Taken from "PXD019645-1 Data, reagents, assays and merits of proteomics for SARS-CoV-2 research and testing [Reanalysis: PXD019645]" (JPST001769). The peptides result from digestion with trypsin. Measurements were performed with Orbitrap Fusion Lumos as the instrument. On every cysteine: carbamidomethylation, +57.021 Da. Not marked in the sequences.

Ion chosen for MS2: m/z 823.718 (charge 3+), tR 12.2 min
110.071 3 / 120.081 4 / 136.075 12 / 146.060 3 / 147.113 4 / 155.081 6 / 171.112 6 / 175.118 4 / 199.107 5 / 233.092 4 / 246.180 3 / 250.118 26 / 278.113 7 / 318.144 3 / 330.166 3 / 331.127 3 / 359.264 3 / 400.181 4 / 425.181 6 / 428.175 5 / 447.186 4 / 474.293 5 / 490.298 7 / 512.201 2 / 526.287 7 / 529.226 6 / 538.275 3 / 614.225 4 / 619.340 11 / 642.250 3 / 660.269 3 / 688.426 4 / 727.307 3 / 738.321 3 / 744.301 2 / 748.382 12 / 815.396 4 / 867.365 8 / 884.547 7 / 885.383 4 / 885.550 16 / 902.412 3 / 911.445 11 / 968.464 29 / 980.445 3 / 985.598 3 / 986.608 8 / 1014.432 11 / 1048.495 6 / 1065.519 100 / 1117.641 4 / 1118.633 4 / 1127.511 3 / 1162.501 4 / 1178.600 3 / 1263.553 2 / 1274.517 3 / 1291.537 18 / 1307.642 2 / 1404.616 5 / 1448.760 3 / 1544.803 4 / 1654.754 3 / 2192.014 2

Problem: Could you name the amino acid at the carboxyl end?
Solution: R (arginine).

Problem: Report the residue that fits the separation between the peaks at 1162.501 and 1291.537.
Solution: The interval measures 129.036 and matches glutamate (E), residue mass 129.043.

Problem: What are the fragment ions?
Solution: 175.118 [y1], 490.298 [y4], 619.340 [y5], 748.382 [y6], 911.445 [y7], 968.464 [y8], 1065.519 [y9], 1178.600 [y10], 1307.642 [y11], 1654.754 [y14], 2192.014 [y19], 278.113 [b2], 425.181 [b3], 902.412 [b8], 1162.501 [b10], 1291.537 [b11], 1404.616 [b12], 1048.495 [y9-17], 885.383 [b8-17], 1274.517 [b11-17], 250.118 [a2], 155.081 [internal GP], 318.144 [internal PGY], 447.186 [internal PGYE], 110.071 [imm(H)], 120.081 [imm(F)], 136.075 [imm(Y)]

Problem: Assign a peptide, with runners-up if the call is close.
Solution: NYFGPVHSMEELPGYEETLTR
Assignment confidence: secure, 99%
Alternative assignments: none close

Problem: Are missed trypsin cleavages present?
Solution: The peptide contains none.